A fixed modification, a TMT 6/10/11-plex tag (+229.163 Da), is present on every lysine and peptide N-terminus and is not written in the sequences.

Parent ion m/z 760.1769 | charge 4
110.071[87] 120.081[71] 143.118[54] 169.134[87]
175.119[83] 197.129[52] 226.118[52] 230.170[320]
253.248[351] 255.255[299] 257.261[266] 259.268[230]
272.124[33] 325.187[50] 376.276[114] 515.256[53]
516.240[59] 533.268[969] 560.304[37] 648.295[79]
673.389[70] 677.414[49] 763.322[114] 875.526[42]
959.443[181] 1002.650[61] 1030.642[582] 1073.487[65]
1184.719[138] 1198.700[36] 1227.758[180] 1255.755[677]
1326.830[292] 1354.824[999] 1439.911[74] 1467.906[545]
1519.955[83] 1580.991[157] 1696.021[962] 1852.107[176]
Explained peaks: 169.134 (int(PV-CO)), 175.119 (y1+), 197.129 (int(PV)), 226.118 (int(PGA)), 230.170 (tag ion), 272.124 (int(DVG)), 325.187 (int(INP)), 515.256 (y5-H2O+), 516.240 (y5-NH3+), 533.268 (y5+), 560.304 (b3+), 648.295 (y6+), 673.389 (b4+), 763.322 (y7+), 959.443 (y9+), 1002.650 (a5+), 1030.642 (b5+), 1073.487 (y10+), 1184.719 (b7+), 1227.758 (a8+), 1255.755 (b8+), 1326.830 (a9+), 1354.824 (b9+), 1439.911 (a10+), 1467.906 (b10+), 1580.991 (b11+), 1696.021 (b12+), 1852.107 (b14+)
Possible sequences:
1. GSWIKPGAVIIDVGINPVDDPSSSR [almost certain, 99%]
Elemental formula: C130[13C]8H223N33[15N]2O41; Calculated mass: 3036.6650 Da; Precursor error: +4.4 ppm; Explained intensity: 81%; Backbone bonds with an ion: 16 of 24; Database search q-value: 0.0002; Source protein: Bifunctional protein FolD 4 (KIW84_033673, A0A9D4XWE4); Residues: 273-297; Taxon: Pisum sativum; Neutral mass: 3036.678 Da

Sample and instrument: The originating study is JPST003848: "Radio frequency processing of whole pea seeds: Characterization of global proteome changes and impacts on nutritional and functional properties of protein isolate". The specimen is from Lathyrus oleraceus subsp. oleraceus. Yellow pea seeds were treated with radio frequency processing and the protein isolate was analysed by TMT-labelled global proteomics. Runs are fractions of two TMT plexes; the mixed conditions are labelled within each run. Experimental condition: material: seed protein isolate. Enzyme used for proteolysis: trypsin. Which instrument? Q Exactive.